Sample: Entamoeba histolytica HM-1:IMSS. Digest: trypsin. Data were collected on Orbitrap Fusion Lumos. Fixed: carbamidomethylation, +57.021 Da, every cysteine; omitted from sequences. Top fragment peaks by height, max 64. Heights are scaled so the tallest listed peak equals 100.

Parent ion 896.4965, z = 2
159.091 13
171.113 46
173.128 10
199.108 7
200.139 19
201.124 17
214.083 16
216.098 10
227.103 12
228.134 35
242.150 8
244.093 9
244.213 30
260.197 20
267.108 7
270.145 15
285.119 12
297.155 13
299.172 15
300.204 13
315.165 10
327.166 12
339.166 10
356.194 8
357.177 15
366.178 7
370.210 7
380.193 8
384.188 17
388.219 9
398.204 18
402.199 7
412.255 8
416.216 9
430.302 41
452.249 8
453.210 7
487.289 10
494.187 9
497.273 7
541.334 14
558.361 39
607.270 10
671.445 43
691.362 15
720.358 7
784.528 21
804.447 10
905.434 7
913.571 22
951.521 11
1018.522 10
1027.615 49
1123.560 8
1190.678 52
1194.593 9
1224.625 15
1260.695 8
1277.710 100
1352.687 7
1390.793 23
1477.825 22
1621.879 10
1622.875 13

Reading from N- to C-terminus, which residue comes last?
The residue is lysine (K).

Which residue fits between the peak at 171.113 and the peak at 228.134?
A difference of 57.021 is observed; it matches glycine (G), residue mass 57.021.

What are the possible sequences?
{"VAGSSLSYNEIIQGLIK": "99%"}

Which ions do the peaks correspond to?
260.20	y2
430.30	y4
558.36	y5
671.45	y6
784.53	y7
913.57	y8
1027.62	y9
1190.68	y10
1277.71	y11
1390.79	y12
1477.83	y13
1621.88	y15
171.11	b2
228.13	b3
315.17	b4
402.20	b5
541.33	y5-NH3
1260.70	y11-NH3
297.16	b4-H2O
384.19	b5-H2O
497.27	b6-H2O
200.14	a3
173.13	internal SL-CO
201.12	internal SL
216.10	internal AGS
242.15	internal IQ
244.09	internal NE
299.17	internal IQG
339.17	internal NEI-H2O
357.18	internal NEI
412.26	internal IIQG
494.19	internal SYNE
1622.88	y15 M+1

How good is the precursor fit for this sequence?
The deviation from the calculated m/z of 896.4962 is +0.4 ppm.

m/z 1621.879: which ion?
m/z 1621.879 is labelled y15, which refers to the last 15 residues (GSSLSYNEIIQGLIK), charge 1+.